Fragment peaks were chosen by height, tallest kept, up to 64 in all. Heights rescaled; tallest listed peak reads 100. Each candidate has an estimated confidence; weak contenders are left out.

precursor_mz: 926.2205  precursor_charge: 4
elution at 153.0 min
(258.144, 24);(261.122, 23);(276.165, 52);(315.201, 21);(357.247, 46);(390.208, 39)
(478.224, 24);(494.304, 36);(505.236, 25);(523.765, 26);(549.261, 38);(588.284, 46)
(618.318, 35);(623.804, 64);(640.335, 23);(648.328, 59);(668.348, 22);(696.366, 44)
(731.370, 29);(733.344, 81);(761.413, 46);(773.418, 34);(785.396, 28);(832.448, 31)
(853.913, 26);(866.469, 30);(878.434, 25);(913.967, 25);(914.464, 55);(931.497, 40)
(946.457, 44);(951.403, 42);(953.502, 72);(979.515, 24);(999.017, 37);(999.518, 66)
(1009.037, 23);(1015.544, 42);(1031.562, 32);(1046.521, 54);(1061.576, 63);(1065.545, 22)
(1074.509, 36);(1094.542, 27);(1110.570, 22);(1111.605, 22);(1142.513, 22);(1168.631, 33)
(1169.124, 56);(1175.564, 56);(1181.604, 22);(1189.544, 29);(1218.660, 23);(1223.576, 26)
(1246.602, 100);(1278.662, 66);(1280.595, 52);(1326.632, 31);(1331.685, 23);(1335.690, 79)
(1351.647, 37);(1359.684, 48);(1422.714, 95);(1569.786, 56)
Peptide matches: {"LQYRQELDEALTNMGLGSLFSGPDLSGISDHPLK": "near certain"}
Chemical formula: C162H257N43O54S; Precursor error: +3.3 ppm; Intensity explained: 49%; Cleavages seen: 17 of 33; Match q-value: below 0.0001; Species: Sparus aurata
Fragment matches:
357.247: y(3)
494.304: y(4)
696.366: y(6)
866.469: y(8)
953.502: y(9)
1181.604: y(11)
1278.662: y(12)
1335.690: y(13)
668.348: y(13)++
1422.714: y(14)
1569.786: y(15)
785.396: y(15)++
913.967: y(18)++
999.017: y(20)++
931.497: b(7)
1046.521: b(8)
523.765: b(8)++
1175.564: b(9)
588.284: b(9)++
1246.602: b(10)
623.804: b(10)++
1359.684: b(11)
914.464: b(7)-NH3
1331.685: a(11)
258.144: int. LGS
999.518: y(20)++ M+1

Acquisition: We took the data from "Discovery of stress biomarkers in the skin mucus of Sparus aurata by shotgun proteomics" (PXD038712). The biological source of the sample is Sparus aurata. The sample: material: skin mucus; treatment: hypoxia. Digestion protease: trypsin. Instrument of acquisition: Q Exactive.